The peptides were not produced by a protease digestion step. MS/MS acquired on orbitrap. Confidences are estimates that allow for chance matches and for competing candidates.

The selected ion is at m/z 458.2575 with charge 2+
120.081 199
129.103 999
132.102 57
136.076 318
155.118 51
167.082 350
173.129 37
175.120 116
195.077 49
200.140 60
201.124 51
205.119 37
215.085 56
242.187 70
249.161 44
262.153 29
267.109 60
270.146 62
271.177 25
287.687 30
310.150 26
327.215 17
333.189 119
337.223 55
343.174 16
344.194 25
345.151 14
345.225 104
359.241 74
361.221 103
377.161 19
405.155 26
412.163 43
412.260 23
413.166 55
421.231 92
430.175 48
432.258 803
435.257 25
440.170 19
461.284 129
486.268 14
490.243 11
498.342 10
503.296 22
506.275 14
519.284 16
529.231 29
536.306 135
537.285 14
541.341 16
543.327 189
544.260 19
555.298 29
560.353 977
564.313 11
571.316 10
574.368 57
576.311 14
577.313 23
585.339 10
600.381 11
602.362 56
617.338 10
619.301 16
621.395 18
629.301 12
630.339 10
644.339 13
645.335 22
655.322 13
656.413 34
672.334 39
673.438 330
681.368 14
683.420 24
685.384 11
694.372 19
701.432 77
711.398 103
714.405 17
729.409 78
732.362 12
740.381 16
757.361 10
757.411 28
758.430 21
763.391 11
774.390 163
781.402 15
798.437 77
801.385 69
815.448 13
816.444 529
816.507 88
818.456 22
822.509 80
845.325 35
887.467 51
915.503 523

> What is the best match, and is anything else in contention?
[Gln->pyro-Glu]-QMLKARSV [very strong]

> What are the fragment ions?
205.119 y2, 215.085 a2, 337.223 y6++, 344.194 y3-NH3, 361.221 y3, 432.258 y4, 537.285 b5-H2O, 543.327 y5-NH3, 555.298 b5, 560.353 y5, 656.413 y6-NH3, 673.438 y6, 694.372 b6-NH3, 711.398 b6, 781.402 b7-NH3, 798.437 b7

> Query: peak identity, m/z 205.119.
You are looking at y2 at m/z 205.119, which corresponds to the last 2 residues (SV), charge 1+.

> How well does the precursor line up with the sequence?
The calculated m/z is 458.2577, so the error is -0.4 ppm.